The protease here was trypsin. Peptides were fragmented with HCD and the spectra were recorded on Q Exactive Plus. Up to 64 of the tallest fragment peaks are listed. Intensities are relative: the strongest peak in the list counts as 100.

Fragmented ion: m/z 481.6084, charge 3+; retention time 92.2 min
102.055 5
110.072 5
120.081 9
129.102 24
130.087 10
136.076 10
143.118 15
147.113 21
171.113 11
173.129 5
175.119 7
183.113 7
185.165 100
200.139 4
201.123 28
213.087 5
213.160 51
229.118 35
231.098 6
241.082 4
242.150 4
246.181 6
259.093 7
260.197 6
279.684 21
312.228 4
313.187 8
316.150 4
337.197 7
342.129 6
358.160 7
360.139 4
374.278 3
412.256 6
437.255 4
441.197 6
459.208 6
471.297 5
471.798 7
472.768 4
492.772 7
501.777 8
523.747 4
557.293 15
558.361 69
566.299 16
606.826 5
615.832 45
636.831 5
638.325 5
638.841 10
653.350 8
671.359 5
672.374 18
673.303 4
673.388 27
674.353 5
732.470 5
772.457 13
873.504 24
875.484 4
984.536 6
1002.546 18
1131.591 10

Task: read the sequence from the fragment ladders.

A precursor at m/z 481.6084 with charge 3+ means a neutral mass of 1441.803 Da.

The y series goes from the C-terminus, and its starting value is water plus a proton (19.018):
y1 147.113: +128.095 = K
y2 246.181: +99.068 = V
y3 374.278: +128.097 = K
y5 558.361: +184.083 = tentatively P + S, order unknown
y6 673.388: +115.027 = D
y7 772.457: +99.069 = V
y8 873.504: +101.047 = T
y9 1002.546: +129.042 = E
y10 1131.591: +129.045 = E
Gap from the last y ion to MH+: 311.22 = a gap (residues unknown)

b ladder, read from the N-terminal end, beginning with a proton (1.007):
b2 213.160: +212.153 = tentatively L/I + V, order unknown
b3 312.228: +99.068 = V
b 671.359: +359.131 = a gap (residues unknown)

Partial sequence: [212.153 Da]VEETVD[184.083 Da]KVK.

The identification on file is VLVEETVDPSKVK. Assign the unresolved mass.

The gap of 212.153 is VL, calculated 212.152.
The gap of 184.083 is PS, calculated 184.085.
Peptide mass: 1441.803 Da (calculated).

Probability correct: 0.99
Assigned peaks:
102.055	Imm-E
129.102	y1-H2O
130.087	y1-NH3
147.113	y1
173.129	int TV-CO
183.113	int TV-H2O
185.165	a2
201.123	int TV
213.087	int DP
213.160	b2
229.118	int VE
231.098	int ET
241.082	int EE-H2O
246.181	y2
259.093	int EE
279.684	y5^2
312.228	b3
313.187	int PSK
316.150	int TVD
337.197	y6^2
342.129	int EET-H2O
358.160	int VEE
360.139	int EET
374.278	y3
412.256	int PSKV
437.255	y8^2
459.208	int VEET
492.772	y9-H2O^2
501.777	y9^2
557.293	y10-H2O^2
558.361	y5
566.299	y10^2
606.826	y11-H2O^2
615.832	y11^2
653.350	b6-H2O
671.359	b6
672.374	y12^2
673.388	y6
772.457	y7
873.504	y8
984.536	y9-H2O
1002.546	y9
1131.591	y10